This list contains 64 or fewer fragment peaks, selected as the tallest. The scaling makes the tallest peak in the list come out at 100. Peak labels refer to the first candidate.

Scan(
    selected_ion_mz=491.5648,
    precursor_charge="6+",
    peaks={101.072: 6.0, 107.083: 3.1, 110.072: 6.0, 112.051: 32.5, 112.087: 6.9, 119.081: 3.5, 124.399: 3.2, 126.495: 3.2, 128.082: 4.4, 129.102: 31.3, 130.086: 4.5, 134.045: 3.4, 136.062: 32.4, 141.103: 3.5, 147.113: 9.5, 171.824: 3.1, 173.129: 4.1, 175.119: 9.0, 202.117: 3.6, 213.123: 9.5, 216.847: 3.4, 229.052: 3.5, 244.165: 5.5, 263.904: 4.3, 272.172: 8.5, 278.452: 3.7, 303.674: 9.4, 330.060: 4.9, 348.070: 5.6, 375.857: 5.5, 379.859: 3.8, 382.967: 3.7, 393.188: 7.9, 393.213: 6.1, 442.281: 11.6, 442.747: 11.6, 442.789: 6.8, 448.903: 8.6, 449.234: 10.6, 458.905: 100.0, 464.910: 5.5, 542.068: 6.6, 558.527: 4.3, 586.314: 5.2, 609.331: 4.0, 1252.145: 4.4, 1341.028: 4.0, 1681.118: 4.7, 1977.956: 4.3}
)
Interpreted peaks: none
Assignment: unknown

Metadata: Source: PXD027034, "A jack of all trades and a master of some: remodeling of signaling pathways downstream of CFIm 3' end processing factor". The sample was prepared from Homo sapiens. Recorded for this sample: material: cultured cells (cell line). Acquisition was done on Q Exactive HF.